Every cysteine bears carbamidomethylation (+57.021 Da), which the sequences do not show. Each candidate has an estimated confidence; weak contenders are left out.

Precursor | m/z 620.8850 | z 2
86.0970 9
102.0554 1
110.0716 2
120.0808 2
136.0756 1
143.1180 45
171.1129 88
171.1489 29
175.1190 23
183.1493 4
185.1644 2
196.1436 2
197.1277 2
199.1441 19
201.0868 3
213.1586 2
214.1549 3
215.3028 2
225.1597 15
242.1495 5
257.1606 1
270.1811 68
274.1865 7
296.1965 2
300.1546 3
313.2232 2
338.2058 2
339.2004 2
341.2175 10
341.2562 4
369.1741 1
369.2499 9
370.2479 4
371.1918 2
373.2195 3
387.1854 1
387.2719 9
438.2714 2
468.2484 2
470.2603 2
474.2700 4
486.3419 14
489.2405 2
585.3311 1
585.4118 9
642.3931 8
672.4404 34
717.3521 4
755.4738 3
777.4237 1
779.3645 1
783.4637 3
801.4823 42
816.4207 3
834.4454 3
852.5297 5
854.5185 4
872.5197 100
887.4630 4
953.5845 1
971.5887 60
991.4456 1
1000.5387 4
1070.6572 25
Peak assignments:
- 175.1190: y1+ +R
- 274.1865: y2+ +V
- 387.2719: y3+ +L
- 486.3419: y4+ +V
- 585.4118: y5+ +V
- 672.4404: y6+ +S
- 801.4823: y7+ +E
- 872.5197: y8+ +A
- 971.5887: y9+ +V
- 1070.6572: y10+ +V
- 171.1129: b2+ +AV
- 270.1811: b3+ +V
- 369.2499: b4+ +V
- 257.1606: y2-NH3+
- 370.2479: y3-NH3+
- 953.5845: y9-H2O+
- 143.1180: a2+
- 341.2562: a4+
- 171.1489: int(VV-CO)
- 185.1644: int(VL-CO)
- 199.1441: int(VV)
- 201.0868: int(AE)
- 213.1586: int(VL)
- 387.1854: int(VAES)
- 86.0970: immonium L/I
- 102.0554: immonium E
Sequence: AVVVAESVVLVR, confident, 99%
Modified residues: none
Chemical formula: C56H101N15O16
Share of listed intensity explained: 83%
Bonds covered: 10 of 11
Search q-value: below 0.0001
Species: Frankia alni
Observed mass: 1239.755 Da
Order taken from the database: A1-V2
Likely also present: LEGHADGVETPLGVLPTR, 3+, precursor 621.00. Ions: b3+ 300.1546, y3+ 373.2195, y6+ 642.3931, y7+ 755.4738, b8+ 779.3645, y8+ 852.5297

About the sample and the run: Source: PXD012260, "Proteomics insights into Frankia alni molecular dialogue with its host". The sample derives from Frankia alni ACN14a. The sample: strain: ACN14a. Proteins were proteolysed with trypsin. The measurements were made on Q Exactive.